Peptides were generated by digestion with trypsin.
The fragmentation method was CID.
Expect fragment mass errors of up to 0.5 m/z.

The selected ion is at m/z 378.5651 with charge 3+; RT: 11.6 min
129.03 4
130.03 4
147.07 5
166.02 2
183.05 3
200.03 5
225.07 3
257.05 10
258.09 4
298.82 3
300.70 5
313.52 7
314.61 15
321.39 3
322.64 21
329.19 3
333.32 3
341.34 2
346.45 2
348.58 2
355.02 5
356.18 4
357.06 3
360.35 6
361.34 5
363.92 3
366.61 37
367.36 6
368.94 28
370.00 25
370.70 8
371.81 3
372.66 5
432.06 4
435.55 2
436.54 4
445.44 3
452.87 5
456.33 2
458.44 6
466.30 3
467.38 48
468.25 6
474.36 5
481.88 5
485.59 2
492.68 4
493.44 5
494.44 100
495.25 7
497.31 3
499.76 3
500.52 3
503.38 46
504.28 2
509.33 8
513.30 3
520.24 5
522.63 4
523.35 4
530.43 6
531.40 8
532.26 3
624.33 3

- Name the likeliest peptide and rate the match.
  KAGNIHVPIGK
Assignment confidence: strong

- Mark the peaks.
  147.07 y1, 257.05 b3 or y5++, 494.44 b10++, 503.38 y10++, 513.30 y5

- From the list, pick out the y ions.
  y1, y5 and y10.